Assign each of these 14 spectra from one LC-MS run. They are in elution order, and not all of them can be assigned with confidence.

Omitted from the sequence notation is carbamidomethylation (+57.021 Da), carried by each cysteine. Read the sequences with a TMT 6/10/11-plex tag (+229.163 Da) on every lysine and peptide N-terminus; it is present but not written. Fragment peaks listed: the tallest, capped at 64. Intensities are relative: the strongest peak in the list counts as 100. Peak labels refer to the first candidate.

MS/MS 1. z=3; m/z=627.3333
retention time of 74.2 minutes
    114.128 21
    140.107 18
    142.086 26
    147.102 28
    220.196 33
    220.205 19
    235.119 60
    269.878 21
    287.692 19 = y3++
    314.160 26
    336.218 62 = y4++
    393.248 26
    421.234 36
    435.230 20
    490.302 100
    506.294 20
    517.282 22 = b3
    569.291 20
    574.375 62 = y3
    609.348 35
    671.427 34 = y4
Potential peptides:
#1 TADSVS(ph)PLEPPTK	75%
#2 TADS(ph)VSPLEPPTK	15%

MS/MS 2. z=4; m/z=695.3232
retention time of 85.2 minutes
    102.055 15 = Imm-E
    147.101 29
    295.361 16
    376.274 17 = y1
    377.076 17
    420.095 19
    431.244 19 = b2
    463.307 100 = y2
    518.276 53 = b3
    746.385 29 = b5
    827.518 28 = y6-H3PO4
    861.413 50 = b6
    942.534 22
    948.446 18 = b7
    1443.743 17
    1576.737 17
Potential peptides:
#1 SNSLDDSTEDVQSMDVS(ph)PVSK	90%

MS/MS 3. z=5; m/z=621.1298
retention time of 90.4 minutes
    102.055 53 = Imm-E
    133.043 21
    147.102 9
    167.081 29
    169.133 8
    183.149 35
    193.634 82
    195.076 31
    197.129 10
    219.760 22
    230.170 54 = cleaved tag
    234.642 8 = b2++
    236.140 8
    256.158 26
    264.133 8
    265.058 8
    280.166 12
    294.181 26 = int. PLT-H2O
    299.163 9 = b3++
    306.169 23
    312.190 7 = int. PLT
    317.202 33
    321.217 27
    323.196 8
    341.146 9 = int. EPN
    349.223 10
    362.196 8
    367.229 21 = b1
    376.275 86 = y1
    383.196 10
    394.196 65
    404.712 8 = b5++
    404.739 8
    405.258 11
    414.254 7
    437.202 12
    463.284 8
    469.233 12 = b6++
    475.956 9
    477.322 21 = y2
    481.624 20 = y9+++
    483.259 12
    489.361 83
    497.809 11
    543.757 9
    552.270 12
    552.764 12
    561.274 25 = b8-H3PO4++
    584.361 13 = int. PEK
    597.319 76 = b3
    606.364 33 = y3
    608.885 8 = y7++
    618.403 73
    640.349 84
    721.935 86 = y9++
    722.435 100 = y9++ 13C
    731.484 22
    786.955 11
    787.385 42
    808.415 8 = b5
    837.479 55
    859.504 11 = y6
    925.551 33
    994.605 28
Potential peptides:
#1 HTEPNETT(ph)PLTEPEKGPVETK	55%
#2 HTEPNET(ph)TPLTEPEKGPVETK	35%

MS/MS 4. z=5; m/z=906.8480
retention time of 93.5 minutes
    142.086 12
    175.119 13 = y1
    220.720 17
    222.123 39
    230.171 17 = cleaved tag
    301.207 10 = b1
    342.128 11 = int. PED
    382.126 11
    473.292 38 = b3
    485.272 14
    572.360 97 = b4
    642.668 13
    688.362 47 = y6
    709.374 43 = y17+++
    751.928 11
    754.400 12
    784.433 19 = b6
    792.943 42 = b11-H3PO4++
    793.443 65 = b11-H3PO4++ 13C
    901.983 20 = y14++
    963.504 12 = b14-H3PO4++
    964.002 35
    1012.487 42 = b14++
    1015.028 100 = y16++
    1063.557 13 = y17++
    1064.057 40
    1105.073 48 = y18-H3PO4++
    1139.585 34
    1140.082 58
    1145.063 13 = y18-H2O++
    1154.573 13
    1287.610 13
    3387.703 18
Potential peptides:
#1 ATAVPDS(ph)LCKTPEDIST(ph)PPEGTKPCLQTPVTSER	45%
#2 ATAVPDSLCKT(ph)PEDIST(ph)PPEGTKPCLQTPVTSER	35%
#3 something else	20%

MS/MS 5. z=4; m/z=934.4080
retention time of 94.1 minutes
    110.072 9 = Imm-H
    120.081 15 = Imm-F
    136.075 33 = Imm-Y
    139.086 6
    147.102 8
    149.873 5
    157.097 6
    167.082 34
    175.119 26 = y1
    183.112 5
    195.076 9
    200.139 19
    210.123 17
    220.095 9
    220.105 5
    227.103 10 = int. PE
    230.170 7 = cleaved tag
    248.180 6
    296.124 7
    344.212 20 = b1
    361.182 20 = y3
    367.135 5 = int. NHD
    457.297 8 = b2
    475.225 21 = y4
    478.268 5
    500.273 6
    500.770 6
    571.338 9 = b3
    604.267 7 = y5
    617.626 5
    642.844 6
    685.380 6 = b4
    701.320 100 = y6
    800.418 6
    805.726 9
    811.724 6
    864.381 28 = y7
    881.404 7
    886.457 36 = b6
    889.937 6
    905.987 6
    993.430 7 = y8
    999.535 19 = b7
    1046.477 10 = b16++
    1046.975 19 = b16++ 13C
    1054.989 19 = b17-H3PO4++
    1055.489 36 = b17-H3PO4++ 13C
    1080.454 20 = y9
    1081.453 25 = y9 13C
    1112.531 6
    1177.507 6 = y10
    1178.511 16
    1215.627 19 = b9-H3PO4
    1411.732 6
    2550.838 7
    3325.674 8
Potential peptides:
#1 NLNNSNLFS(ph)PVNHDSEDLAS(ph)PSEYPENGER	80%
#2 NLNNSNLFSPVNHDS(ph)EDLAS(ph)PSEYPENGER	5%

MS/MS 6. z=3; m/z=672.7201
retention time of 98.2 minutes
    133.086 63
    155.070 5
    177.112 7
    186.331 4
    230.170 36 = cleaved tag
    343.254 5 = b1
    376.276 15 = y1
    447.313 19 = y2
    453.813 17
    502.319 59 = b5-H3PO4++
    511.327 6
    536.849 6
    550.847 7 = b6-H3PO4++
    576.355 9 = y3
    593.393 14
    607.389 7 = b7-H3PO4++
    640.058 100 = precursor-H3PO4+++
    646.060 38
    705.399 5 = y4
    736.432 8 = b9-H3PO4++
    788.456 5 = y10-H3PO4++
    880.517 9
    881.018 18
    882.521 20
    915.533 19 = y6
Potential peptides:
#1 ISKFS(ph)PIEEAK	90%
#2 IS(ph)KFSPIEEAK	10%

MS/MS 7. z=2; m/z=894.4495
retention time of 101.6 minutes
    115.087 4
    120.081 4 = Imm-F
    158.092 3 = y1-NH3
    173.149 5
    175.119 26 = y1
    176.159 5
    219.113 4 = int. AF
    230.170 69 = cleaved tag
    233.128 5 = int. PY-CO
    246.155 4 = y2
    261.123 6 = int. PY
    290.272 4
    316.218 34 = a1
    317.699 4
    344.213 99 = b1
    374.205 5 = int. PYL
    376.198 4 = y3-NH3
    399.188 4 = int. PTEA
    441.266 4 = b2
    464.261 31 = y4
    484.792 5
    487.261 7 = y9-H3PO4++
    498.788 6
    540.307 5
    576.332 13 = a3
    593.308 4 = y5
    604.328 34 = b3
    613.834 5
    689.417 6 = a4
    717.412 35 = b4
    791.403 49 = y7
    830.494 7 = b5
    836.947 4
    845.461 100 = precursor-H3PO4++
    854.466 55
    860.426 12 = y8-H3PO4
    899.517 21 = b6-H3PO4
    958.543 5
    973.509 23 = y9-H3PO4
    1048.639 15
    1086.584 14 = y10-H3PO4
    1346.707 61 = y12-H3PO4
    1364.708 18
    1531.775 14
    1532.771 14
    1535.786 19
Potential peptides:
#1 NPYLLS(ph)PTEAFAR	99%

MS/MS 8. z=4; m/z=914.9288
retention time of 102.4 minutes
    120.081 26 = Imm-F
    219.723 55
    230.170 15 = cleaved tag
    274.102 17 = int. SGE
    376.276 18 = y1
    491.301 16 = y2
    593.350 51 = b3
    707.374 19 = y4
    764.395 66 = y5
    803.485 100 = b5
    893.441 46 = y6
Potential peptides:
#1 YTVPLPS(ph)PVQDSENLSGESGSFYEGTDDK	75%
#2 something else	25%

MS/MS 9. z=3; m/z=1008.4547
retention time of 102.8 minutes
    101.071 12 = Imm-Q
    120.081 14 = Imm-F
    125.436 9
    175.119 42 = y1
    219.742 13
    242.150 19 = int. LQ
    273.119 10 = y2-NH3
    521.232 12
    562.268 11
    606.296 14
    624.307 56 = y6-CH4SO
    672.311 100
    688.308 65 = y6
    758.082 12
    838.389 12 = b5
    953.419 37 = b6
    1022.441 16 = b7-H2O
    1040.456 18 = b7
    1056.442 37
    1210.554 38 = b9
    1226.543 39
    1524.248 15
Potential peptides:
#1 SMQFDDSIGVLQANSQGFT(ph)PPGM(ox)DR	70%
#2 SMQFDDSIGVLQANS(ph)QGFTPPGM(ox)DR	20%

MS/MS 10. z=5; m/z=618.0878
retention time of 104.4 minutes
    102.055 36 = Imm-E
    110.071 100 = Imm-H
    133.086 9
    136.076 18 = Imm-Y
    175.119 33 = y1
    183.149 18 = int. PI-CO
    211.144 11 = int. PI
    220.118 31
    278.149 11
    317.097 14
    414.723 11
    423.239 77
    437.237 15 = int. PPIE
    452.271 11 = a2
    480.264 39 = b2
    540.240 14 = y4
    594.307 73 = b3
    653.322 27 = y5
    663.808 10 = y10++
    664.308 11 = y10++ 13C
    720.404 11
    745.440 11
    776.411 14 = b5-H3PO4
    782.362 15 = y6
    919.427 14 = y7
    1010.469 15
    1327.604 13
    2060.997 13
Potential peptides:
#1 SYNVT(ph)PPPIEESHPYFHEIYSDR	90%

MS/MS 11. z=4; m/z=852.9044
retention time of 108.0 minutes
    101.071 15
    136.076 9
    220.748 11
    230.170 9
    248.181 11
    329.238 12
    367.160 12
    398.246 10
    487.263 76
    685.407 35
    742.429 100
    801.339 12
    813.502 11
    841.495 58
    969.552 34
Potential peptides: unidentified

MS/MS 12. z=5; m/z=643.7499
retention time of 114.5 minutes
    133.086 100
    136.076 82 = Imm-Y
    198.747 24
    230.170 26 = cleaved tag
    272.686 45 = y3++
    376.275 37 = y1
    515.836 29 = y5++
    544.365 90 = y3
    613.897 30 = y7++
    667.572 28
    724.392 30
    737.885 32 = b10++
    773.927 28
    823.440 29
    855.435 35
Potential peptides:
#1 QQPYQM(ox)RPSLYALS(ph)PVKEPAK	50%
#2 QQPYQM(ox)RPSLY(ph)ALSPVKEPAK	30%
#3 QQPY(ph)QM(ox)RPSLYALSPVKEPAK	5%
#4 something else	15%

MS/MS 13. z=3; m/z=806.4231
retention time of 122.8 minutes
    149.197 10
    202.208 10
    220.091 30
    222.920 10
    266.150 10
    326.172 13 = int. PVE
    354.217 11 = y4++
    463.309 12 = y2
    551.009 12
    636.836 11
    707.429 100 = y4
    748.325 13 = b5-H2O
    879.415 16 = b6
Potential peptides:
#1 S(ph)PNSAILLS(ph)PVEIPFSK	50%
#2 SPNS(ph)AILLS(ph)PVEIPFSK	5%
#3 something else	45%

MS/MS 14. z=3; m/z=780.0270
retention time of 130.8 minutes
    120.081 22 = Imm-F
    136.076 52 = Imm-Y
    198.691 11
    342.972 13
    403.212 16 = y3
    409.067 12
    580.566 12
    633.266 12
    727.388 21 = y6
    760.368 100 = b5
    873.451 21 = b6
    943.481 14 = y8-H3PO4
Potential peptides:
#1 ATENDIYNFFS(ph)PLNPMR	90%

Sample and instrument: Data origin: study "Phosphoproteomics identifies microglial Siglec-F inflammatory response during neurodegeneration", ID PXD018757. The material is from Mus musculus. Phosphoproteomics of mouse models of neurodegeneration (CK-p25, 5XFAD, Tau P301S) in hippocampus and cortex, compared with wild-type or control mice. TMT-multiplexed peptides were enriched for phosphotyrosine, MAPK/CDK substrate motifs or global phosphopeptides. Experimental condition: method: TMT labelled, phosphopeptide enrichment, LC-MS/MS. Proteolysis: trypsin. For these spectra the fragmentation method was HCD.